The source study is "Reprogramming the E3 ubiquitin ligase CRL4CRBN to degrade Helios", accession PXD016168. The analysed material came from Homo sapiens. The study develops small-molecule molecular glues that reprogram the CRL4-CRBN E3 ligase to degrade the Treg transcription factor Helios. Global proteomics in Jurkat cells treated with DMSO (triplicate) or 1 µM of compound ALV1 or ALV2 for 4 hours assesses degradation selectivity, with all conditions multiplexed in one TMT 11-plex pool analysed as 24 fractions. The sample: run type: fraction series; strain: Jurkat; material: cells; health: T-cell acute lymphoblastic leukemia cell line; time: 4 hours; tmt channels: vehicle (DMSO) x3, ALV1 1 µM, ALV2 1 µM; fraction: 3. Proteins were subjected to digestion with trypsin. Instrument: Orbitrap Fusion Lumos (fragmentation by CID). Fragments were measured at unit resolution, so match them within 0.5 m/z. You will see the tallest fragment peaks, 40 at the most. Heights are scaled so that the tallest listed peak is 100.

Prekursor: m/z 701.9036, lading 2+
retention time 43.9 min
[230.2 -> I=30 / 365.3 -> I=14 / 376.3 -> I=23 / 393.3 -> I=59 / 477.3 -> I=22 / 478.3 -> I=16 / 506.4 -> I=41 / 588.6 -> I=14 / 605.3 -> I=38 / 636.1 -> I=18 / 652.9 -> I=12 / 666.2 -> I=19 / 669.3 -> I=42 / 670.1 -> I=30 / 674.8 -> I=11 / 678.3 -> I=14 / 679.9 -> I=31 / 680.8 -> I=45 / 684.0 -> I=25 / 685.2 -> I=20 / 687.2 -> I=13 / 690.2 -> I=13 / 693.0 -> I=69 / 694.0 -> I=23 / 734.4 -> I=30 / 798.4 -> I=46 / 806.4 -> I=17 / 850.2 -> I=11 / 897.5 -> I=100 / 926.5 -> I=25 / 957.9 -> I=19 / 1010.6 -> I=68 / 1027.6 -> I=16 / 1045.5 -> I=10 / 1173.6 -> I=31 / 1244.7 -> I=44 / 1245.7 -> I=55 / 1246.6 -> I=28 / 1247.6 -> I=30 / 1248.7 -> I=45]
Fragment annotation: y1 (376.3) | y2 (477.3) | y3 (605.3) | y4 (734.4) | y5 (897.5) | y6 (1010.6) | b1 (393.3) | b2 (506.4) | b3 (669.3) | b4 (798.4) | b5 (926.5) | b6 (1027.6) | a1 (365.3) | parent-H2O^2+ (693.0)
Best hit: [+229.1629]-YIYEQTK[+229.1629] 0.99
Molecular formula: C60[13C]8H105N11[15N]2O18
Calculated monoisotopic mass: 1401.7910 Da
Error: +1.2 ppm
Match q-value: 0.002
Source protein: Structural maintenance of chromosomes protein 4 (SMC4, Q9NTJ3)
Residues: 1236-1242
Species: Homo sapiens